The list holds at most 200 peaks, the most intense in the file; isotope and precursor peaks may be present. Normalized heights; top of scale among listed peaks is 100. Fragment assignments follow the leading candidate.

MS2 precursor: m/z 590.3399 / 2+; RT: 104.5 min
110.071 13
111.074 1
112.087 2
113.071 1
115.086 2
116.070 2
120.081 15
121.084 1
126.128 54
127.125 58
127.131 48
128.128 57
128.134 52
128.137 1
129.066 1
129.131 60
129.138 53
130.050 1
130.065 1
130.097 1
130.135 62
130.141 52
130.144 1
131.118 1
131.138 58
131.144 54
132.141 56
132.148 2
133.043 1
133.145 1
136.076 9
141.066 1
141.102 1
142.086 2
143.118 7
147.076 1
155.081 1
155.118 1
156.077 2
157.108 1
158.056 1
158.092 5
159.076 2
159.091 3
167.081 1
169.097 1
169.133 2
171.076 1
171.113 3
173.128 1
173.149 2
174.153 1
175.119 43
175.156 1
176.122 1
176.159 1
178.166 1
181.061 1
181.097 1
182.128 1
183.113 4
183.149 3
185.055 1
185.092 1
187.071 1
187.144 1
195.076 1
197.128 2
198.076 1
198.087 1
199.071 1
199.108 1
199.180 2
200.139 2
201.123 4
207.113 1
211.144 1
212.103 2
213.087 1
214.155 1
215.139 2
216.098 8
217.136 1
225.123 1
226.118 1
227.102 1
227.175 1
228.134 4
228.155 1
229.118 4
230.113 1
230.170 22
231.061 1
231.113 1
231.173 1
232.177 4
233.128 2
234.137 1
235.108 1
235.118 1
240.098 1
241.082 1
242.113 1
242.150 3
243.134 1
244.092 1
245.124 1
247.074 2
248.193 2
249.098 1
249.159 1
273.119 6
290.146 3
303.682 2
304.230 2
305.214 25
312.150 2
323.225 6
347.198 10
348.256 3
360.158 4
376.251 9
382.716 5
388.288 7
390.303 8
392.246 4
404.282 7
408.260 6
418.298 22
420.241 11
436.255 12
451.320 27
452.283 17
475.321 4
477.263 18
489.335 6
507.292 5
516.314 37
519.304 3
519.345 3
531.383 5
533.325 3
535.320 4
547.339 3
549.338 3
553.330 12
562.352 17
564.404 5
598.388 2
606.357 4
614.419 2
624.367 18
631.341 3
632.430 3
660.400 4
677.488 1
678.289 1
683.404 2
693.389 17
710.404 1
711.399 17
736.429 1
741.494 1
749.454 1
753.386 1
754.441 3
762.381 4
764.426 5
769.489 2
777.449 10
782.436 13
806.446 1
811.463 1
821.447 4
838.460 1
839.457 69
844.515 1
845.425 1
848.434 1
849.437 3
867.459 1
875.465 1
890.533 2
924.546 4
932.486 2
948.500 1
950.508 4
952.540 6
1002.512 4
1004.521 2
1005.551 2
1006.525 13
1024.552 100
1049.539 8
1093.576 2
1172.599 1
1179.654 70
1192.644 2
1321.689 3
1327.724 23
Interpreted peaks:
130.14	reporter
129.13	reporter
127.13	reporter
131.14	reporter
128.13	reporter
132.14	reporter
126.13	reporter
131.14	reporter
129.14	reporter
130.14	reporter
128.13	reporter
127.13	reporter
175.12	y1
516.31	y4
305.21	tag ion
418.30	b1
777.45	b4
390.30	a1
273.12	y2-NH3
158.09	y1-NH3
762.38	y6
549.34	b2
290.15	y2
631.34	y5
1005.55	b6
890.53	b5
112.09	immonium R-NH3
132.15	reporter
749.45	a4
157.11	y1-H2O
128.14	reporter
130.14	reporter
133.15	reporter
176.12	y1 iso1
Candidates:
- [TMTpro]-LMDLLDR, 99%
PTMs: a TMTpro tag on the N-terminus | Chemical formula: C45[13C]7H91N11[15N]2O15S | Calculated mass: 1178.6654 Da | Precursor error: -0.1 ppm | Bond coverage: 6 of 6 | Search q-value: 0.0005

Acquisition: The biological material was derived from Mus musculus. The digest was prepared with trypsin. Instrument: Orbitrap Fusion Lumos.